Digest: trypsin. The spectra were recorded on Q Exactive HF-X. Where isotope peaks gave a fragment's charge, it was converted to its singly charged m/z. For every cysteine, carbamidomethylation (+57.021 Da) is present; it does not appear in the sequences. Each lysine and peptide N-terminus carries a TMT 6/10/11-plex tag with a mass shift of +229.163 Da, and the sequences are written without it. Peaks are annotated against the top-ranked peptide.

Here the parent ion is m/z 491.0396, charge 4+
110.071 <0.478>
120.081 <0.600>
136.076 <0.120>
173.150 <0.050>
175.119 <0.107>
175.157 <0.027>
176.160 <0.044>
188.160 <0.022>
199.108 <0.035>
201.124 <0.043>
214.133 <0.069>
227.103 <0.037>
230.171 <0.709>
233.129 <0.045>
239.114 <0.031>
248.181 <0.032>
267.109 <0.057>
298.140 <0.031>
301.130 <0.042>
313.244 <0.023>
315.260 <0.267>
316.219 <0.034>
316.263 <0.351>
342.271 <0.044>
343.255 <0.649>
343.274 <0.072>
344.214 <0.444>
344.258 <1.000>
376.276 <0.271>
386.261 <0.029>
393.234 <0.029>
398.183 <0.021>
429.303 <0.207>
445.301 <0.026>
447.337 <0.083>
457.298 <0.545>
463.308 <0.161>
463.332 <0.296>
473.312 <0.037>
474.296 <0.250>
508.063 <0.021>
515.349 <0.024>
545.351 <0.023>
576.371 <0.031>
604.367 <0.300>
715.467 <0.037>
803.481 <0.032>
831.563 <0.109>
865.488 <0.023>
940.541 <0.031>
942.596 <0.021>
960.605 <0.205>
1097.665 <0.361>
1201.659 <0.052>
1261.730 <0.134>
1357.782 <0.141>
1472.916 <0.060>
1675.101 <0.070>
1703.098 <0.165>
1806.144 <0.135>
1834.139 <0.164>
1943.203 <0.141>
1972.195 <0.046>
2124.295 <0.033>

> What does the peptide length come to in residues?
Number of residues: 12.

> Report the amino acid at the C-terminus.
Arginine (R).

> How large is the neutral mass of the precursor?
The calculation (m/z − 1.00728) × 4 returns 1960.129 Da.

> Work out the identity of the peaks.
* 230.171 = tag ion
* 120.081 = immonium F
* 457.298 = b2
* 110.071 = immonium H
* 344.214 = b1
* 1097.665 = y7
* 604.367 = b3
* 429.303 = a2
* 960.605 = y6
* 1357.782 = y9
* 136.076 = immonium Y
* 831.563 = y5
* 175.119 = y1
* 715.467 = y4-NH3
* 316.219 = a1
* 576.371 = a3
* 515.349 = y2-NH3
* 942.596 = y6-H2O
* 398.183 = int. PYH

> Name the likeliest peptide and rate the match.
NIFPYHEVTVKR
How sure: 99%

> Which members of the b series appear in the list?
b1, b2 and b3.